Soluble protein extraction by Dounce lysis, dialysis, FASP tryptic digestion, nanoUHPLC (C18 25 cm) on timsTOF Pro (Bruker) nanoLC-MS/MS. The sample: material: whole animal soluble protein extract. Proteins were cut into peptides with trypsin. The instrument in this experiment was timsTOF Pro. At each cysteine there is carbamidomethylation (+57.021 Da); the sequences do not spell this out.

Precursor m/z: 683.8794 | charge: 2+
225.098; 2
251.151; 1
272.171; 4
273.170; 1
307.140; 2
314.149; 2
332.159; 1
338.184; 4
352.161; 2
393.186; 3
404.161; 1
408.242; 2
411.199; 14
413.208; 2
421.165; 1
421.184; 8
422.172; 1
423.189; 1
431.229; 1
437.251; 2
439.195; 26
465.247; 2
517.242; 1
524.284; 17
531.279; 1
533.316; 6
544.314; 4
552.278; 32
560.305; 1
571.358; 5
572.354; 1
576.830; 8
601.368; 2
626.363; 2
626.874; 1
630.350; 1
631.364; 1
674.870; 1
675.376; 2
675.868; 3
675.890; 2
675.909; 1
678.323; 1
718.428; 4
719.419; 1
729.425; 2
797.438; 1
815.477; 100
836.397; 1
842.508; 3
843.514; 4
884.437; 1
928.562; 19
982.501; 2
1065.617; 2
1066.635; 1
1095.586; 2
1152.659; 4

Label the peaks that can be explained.
272.171	y2 +PR
571.358	y5 +SVI
718.428	y6 +F
815.477	y7 +P
408.242	y7++
928.562	y8 +L
1065.617	y9 +H
533.316	y9++
1152.659	y10 +S
576.830	y10++
626.363	y11++ +V
439.195	b4
552.278	b5 +L
982.501	b9
1095.586	b10 +I
421.184	b4-H2O
411.199	a4
524.284	a5
674.870	precursor-H2O++
225.098	int(SH)
251.151	int(HL)
314.149	int(PFS-H2O)
332.159	int(PFS)
338.184	int(SHL)
431.229	int(PFSV)
437.251	int(VSHL)
544.314	int(PFSVI)
675.376	precursor-H2O++ iso1

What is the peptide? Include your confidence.
DVSHLPFSVIPR
Assignment confidence: 0.99
Other candidates: nothing close

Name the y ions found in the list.
y2, y5, y6, y7, y8, y9, y10 and y11.

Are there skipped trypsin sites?
Zero missed sites.

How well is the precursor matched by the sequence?
Computed m/z 683.8775, giving +2.8 ppm error.

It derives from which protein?
DUF2252 domain-containing protein (EDS130_LOCUS22417, A0A814SFI7, Adineta ricciae), residues 421 to 432; it is shared, with other genes numbering 1.